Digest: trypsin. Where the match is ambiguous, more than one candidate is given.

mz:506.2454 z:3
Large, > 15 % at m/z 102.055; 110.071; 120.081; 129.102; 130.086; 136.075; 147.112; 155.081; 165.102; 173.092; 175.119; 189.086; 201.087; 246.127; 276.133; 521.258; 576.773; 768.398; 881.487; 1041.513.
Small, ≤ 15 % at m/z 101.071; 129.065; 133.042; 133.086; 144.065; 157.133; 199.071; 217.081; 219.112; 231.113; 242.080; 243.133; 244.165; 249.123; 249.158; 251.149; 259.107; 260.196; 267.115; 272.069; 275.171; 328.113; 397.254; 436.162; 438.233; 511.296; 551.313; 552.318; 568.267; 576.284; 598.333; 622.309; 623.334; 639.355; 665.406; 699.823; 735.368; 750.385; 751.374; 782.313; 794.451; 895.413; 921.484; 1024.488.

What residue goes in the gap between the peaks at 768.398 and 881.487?
They sit 113.089 apart, and that matches leucine or isoleucine (L/I) (residue mass 113.084).

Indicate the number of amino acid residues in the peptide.
12 residues long.

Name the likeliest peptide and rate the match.
AEFQC[+57.0215]LEQNHLK
Estimated probability: 0.99

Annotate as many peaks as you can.
120.08  F immonium
173.09  a2
201.09  b2
102.06  E immonium
1041.51  y8
768.40  y6
276.13  int(FQ)
129.10  y1-H2O
110.07  H immonium
147.11  y1
576.77  y9-NH3^2+
881.49  y7
130.09  y1-NH3
521.26  y8^2+
639.36  y5
101.07  Q immonium
576.28  y9-H2O^2+
260.20  y2
397.25  y3
436.16  int(FQC[+57.0215])
511.30  y4
1024.49  y8-NH3
133.04  C(cam) immonium
251.15  int(HL)
750.39  y6-H2O
751.37  y6-NH3
243.13  int(LE)

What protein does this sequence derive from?
RB1-inducible coiled-coil protein 1 (Rb1cc1, Q9ESK9, Mus musculus), residues 974 to 985; it is shared, with other genes numbering 1.